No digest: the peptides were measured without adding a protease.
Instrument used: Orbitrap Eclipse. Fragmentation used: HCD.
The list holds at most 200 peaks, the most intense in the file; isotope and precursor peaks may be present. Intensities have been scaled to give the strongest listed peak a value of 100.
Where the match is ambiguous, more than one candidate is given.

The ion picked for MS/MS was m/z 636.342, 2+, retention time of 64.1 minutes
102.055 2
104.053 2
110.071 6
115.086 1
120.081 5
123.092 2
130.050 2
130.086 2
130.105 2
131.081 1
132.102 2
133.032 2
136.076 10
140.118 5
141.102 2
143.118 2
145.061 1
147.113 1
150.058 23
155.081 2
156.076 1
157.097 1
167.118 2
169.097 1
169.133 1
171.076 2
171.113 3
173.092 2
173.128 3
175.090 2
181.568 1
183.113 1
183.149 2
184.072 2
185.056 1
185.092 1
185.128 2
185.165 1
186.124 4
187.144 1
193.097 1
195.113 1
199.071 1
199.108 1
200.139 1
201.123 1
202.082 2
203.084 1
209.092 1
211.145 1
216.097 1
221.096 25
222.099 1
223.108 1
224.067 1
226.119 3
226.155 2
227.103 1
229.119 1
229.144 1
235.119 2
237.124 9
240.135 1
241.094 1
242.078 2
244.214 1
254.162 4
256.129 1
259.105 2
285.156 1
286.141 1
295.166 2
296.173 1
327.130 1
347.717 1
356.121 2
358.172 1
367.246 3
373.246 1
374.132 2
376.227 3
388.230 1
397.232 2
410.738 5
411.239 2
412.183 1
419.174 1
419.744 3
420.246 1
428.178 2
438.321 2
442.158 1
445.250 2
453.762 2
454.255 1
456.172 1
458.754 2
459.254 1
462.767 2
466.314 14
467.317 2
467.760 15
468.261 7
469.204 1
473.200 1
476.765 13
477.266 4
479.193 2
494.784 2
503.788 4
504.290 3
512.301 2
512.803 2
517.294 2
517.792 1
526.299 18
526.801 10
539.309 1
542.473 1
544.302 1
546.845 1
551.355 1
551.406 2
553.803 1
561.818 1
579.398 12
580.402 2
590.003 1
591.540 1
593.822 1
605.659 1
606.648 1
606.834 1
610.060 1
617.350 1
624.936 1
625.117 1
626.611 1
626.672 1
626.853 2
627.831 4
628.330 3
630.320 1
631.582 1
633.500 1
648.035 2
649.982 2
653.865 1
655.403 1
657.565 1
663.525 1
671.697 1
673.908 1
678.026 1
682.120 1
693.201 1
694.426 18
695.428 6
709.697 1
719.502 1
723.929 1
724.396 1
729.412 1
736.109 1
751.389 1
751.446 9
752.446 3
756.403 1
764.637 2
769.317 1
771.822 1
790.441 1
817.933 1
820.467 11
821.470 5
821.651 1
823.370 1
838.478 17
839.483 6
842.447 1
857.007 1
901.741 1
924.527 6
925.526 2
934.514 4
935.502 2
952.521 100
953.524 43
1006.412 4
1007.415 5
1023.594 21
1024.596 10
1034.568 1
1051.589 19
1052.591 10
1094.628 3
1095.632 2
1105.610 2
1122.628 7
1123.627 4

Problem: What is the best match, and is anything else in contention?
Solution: RPIVIDGSNVAM
Match confidence: 99%

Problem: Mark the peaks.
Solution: immonium M 104.053; internal VA-CO 143.118; internal GS 145.061; y1 150.058; internal VA 171.113; internal PI-CO 183.149; internal SN-H2O 184.072; internal ID-CO 201.123; internal SN 202.082; y2-H2O 203.084; internal PI 211.145; y2 221.096; y2 13C 222.099; internal ID 229.119; internal GSN-H2O 241.094; b2 254.162; internal GSN 259.105; internal NVA 285.156; internal IDG 286.141; b6²⁺ 347.717; internal GSNV 358.172; b3 367.246; internal DGSN 374.132; b7²⁺ 376.227; b8-H2O²⁺ 410.738; b8-H2O²⁺ 13C 411.239; b8²⁺ 419.744; b8²⁺ 13C 420.246; a4 438.321; b4 466.314; b4 13C 467.317; b9-H2O²⁺ 467.760; b9-H2O²⁺ 13C 468.261; b9²⁺ 476.765; b9²⁺ 13C 477.266; b10-H2O²⁺ 517.294; b10-H2O²⁺ 13C 517.792; b10²⁺ 526.299; b10²⁺ 13C 526.801; a5 551.406; b11²⁺ 561.818; b5 579.398; b5 13C 580.402; parent-NH3²⁺ 627.831; parent-NH3²⁺ 13C 628.330; b6 694.426; b6 13C 695.428; b7 751.446; b7 13C 752.446; b8-H2O 820.467; b8-H2O 13C 821.470; b8 838.478; b8 13C 839.483; a9 924.527; a9 13C 925.526; b9-H2O 934.514; b9-NH3 935.502; b9 952.521; b9 13C 953.524; a10 1023.594; a10 13C 1024.596; b10-NH3 1034.568; b10 1051.589; b10 13C 1052.591; a11 1094.628; a11 13C 1095.632; b11-NH3 1105.610; b11 1122.628; b11 13C 1123.627

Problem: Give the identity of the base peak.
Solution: It is b9 at m/z 952.521: the first 9 residues (RPIVIDGSN), charge 1+.

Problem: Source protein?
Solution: Probable ribonuclease ZC3H12C (ZC3H12C, Q9C0D7), residues 246 to 257 (not unique: other genes encoding it, 1).